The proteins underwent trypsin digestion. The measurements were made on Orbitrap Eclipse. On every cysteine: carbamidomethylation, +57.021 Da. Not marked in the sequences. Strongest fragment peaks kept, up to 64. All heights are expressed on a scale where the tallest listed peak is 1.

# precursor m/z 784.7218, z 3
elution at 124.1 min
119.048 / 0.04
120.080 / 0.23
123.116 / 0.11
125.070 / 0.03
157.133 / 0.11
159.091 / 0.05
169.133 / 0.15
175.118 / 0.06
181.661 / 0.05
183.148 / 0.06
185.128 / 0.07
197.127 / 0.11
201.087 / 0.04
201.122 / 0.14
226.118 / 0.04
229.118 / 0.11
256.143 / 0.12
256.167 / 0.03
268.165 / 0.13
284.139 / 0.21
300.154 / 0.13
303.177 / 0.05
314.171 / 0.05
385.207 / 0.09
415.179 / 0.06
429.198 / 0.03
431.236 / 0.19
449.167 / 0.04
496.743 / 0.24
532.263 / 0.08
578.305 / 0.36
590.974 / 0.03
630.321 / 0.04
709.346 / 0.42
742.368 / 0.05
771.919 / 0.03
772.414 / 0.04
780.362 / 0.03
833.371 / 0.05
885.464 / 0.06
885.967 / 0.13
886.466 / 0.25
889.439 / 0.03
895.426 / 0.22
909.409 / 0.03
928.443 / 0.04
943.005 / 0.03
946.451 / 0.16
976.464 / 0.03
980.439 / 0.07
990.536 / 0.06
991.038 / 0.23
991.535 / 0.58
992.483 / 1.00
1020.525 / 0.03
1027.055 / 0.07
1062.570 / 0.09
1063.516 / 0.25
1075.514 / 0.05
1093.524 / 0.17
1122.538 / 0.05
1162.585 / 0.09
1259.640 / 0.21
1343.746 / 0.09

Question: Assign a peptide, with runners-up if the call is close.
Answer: ALAEIDEFGFPVAPWMFGAAGR
Reliability: 99%

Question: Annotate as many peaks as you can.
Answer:
ion	m/z
immonium F	120.080
a2+	157.133
immonium W	159.091
internal PV-CO	169.133
y1+	175.118
b2+	185.128
internal PV	197.127
internal AE	201.087
internal ID-CO	201.122
internal ID	229.118
internal PW-CO	256.143
b3+	256.167
internal PVA	268.165
internal PW	284.139
y3+	303.177
internal LAE	314.171
b4+	385.207
internal PWM	415.179
internal AEID	429.198
y5+	431.236
internal DEFG	449.167
y9++	496.743
y10++	532.263
y6+	578.305
y12++	630.321
y7+	709.346
b7+	742.368
b8+	889.439
y8+	895.426
b9-H2O+	928.443
b9+	946.451
y9+	992.483
y10+	1063.516
b10-H2O+	1075.514
b10+	1093.524
y11+	1162.585
y12+	1259.640

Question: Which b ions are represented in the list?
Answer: b2, b3, b4, b7, b8, b9 and b10.